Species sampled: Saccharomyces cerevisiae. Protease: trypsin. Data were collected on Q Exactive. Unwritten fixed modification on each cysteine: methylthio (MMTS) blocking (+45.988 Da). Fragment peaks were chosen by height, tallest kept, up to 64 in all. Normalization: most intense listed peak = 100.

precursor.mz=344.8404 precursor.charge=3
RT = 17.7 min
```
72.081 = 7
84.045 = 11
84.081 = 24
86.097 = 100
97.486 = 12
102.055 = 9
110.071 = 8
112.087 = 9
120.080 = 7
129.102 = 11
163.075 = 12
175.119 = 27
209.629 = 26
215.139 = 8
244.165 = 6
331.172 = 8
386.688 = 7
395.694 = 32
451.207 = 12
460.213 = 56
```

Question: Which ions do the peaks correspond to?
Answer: y1 175.119 | y3++ 209.629 | y5++ 331.172 | y6++ 395.694 | y7++ 460.213 | y6-H2O++ 386.688 | y7-H2O++ 451.207 | a2 215.139 | imm E-H2O 84.045 | imm L/I 86.097 | imm E 102.055 | imm R-NH3 112.087

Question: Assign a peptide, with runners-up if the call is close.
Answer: LEEQDSRR (almost certain)

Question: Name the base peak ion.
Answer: m/z 86.097 is imm L/I: the immonium ion of leucine or isoleucine.

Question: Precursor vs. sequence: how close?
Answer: The theoretical value, m/z 344.8405, yields a relative error of -0.2 ppm.

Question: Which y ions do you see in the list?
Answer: y1, y3, y5, y6 and y7.